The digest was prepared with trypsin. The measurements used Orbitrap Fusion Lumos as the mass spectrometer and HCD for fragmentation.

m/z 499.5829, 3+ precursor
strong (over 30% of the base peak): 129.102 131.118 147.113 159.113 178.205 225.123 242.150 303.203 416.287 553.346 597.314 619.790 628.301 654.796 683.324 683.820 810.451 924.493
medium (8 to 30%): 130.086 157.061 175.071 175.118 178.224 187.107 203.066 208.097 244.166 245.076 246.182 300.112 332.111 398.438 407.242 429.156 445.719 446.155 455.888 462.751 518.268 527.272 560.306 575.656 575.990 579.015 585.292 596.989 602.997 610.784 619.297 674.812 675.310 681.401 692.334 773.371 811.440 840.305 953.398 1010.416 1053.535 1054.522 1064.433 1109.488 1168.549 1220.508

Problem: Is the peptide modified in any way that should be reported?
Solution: None to report.

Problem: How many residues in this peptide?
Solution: Peptide length = 13 residues.

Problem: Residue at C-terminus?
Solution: Lysine (K)

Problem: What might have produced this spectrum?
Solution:
* LQSDENEQHLGVK - 0.99

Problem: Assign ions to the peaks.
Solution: y1-H2O = 129.102; y1-NH3 = 130.086; y1 = 147.113; internal SD-CO = 175.071; internal SD = 203.066; b2-NH3 = 225.123; b2 = 242.150; internal DE = 245.076; y2 = 246.182; y3 = 303.203; internal SDE = 332.111; internal HLGV = 407.242; y4 = 416.287; internal SDEN = 446.155; y8++ = 462.751; y9-H2O++ = 518.268; y9++ = 527.272; y5 = 553.346; y11-H2O++ = 619.297; y11-NH3++ = 619.790; y11++ = 628.301; y6 = 681.401; y12-H2O++ = 683.324; y12-NH3++ = 683.820; y12++ = 692.334; y7 = 810.451; y8 = 924.493; y9 = 1053.535; b9-NH3 = 1064.433; y10 = 1168.549